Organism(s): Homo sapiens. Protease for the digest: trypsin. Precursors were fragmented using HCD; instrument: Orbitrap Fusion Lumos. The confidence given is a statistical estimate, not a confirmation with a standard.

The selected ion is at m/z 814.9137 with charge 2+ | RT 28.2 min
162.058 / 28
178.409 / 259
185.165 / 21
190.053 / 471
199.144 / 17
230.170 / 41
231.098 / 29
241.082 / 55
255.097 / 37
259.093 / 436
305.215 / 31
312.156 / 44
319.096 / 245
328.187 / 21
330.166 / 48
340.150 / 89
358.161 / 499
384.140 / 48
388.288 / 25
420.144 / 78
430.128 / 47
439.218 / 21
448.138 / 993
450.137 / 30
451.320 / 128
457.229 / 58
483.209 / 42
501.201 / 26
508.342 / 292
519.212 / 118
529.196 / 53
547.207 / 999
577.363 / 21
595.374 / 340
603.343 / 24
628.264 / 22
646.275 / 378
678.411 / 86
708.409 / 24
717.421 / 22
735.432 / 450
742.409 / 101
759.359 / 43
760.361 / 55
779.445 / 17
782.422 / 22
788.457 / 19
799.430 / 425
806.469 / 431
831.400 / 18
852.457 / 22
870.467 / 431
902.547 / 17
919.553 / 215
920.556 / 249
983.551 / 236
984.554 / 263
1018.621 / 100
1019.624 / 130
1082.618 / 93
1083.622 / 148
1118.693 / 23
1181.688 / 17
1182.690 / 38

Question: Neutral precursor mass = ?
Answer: 1627.813 Da, which is the difference m/z − 1.00728 multiplied by 2.

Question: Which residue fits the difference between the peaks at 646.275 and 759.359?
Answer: It works out to 113.084, which fits leucine or isoleucine (L/I) (residue mass 113.084).

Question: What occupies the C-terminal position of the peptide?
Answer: Lysine, symbol K.

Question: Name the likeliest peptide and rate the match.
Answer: [Acetyl]-M[Oxidation]EEVVIAGM[Oxidation]SGK[TMTpro], very strong, 99%

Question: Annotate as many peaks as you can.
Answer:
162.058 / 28 a1
178.409 / 259 ?
185.165 / 21 ?
190.053 / 471 b1
199.144 / 17 internal VV
230.170 / 41 ?
231.098 / 29 internal EE-CO
241.082 / 55 internal EE-H2O
255.097 / 37 b2-CH4SO
259.093 / 436 internal EE
305.215 / 31 tag ion
312.156 / 44 ?
319.096 / 245 b2
328.187 / 21 internal EVV
330.166 / 48 ?
340.150 / 89 internal EEV-H2O
358.161 / 499 internal EEV
384.140 / 48 b3-CH4SO
388.288 / 25 ?
420.144 / 78 a3
430.128 / 47 b3-H2O
439.218 / 21 ?
448.138 / 993 b3
450.137 / 30 ?
451.320 / 128 y1
457.229 / 58 internal EEVV
483.209 / 42 b4-CH4SO
501.201 / 26 ?
508.342 / 292 y2
519.212 / 118 a4
529.196 / 53 b4-H2O
547.207 / 999 b4
577.363 / 21 y3-H2O
595.374 / 340 y3
603.343 / 24 ?
628.264 / 22 b5-H2O
646.275 / 378 b5
678.411 / 86 y4-CH4SO
708.409 / 24 ?
717.421 / 22 ?
735.432 / 450 y5-CH4SO
742.409 / 101 y4
759.359 / 43 b6
760.361 / 55 ?
779.445 / 17 ?
782.422 / 22 ?
788.457 / 19 ?
799.430 / 425 y5
806.469 / 431 y6-CH4SO
831.400 / 18 ?
852.457 / 22 y6-H2O
870.467 / 431 y6
902.547 / 17 ?
919.553 / 215 y7-CH4SO
920.556 / 249 y7-CH4SO M+1
983.551 / 236 y7
984.554 / 263 y7 M+1
1018.621 / 100 y8-CH4SO
1019.624 / 130 ?
1082.618 / 93 y8
1083.622 / 148 ?
1118.693 / 23 ?
1181.688 / 17 y9
1182.690 / 38 ?

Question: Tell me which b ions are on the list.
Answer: b1, b2, b3, b4, b5 and b6.